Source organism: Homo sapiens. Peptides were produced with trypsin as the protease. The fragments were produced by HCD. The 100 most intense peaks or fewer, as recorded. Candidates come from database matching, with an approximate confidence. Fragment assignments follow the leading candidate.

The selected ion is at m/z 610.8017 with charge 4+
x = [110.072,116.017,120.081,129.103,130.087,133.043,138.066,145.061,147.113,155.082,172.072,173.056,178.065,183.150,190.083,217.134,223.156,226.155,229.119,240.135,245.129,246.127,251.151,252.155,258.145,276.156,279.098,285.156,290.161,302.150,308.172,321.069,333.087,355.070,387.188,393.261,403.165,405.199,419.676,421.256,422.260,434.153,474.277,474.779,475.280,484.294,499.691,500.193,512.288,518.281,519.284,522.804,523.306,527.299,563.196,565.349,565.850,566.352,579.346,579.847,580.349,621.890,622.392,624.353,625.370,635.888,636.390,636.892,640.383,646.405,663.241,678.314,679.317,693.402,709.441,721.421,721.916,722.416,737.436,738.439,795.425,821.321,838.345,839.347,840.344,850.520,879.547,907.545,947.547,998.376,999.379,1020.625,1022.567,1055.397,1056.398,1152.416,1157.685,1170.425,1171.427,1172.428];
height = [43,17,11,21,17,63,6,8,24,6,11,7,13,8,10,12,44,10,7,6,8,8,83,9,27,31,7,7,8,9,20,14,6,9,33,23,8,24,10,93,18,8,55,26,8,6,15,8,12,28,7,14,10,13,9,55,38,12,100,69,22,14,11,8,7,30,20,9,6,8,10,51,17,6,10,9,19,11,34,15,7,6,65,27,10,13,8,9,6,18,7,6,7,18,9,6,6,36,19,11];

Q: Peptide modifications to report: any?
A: Yes, record deamidation on N13, carbamidomethylation on C15, carbamidomethylation on C16 and carbamidomethylation on C17.

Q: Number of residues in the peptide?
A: Length: 21 residues.

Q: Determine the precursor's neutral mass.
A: The expression (m/z − 1.00728) × 4 evaluates to 2439.178 Da.

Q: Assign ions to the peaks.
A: 147.113 [y1], 276.156 [y2], 405.199 [y3], 518.281 [y4], 678.314 [y5], 838.345 [y6], 419.676 [y6²⁺], 998.376 [y7], 499.691 [y7²⁺], 1055.397 [y8], 1170.425 [y9], 251.151 [b2], 308.172 [b3], 421.256 [b4], 646.405 [b6], 947.547 [b9], 474.277 [b9²⁺], 522.804 [b10²⁺], 1157.685 [b11], 579.346 [b11²⁺], 635.888 [b12²⁺], 693.402 [b13²⁺], 721.916 [b14²⁺], 129.103 [y1-H2O], 130.087 [y1-NH3], 258.145 [y2-H2O], 387.188 [y3-H2O], 821.321 [y6-NH3], 1152.416 [y9-H2O], 290.161 [b3-H2O], 223.156 [a2], 393.261 [a4], 145.061 [int N(deam)G-CO], 155.082 [int GP], 173.056 [int N(deam)G], 217.134 [int PF-CO], 226.155 [int PK], 229.119 [int IN(deam)], 245.129 [int PF], 302.150 [int PFG], 321.069 [int C(cam)C(cam)], 333.087 [int N(deam)GC(cam)], 403.165 [int C(cam)LE], 434.153 [int C(cam)C(cam)L], 512.288 [int PFGPI], 527.299 [int PKPFG], 563.196 [int C(cam)C(cam)LE], 624.353 [int PKPFGP], 625.370 [int PFGPII], 110.072 [imm(H)], 120.081 [imm(F)], 133.043 [imm(C(cam))], 252.155 [b2 iso1], 422.260 [b4 iso1], 474.779 [b9²⁺ iso1], 475.280 [b9²⁺ iso2], 500.193 [y7²⁺ iso1], 519.284 [y4 iso1], 523.306 [b10²⁺ iso1], 579.847 [b11²⁺ iso1], 580.349 [b11²⁺ iso2], 636.390 [b12²⁺ iso1], 636.892 [b12²⁺ iso2], 679.317 [y5 iso1], 722.416 [b14²⁺ iso1], 839.347 [y6 iso1], 840.344 [y6 iso2], 999.379 [y7 iso1], 1056.398 [y8 iso1], 1171.427 [y9 iso1], 1172.428 [y9 iso2]

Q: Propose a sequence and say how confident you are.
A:
  HLGIPKPFGPIIN(deam)GC(cam)C(cam)C(cam)LEEK | secure, 99%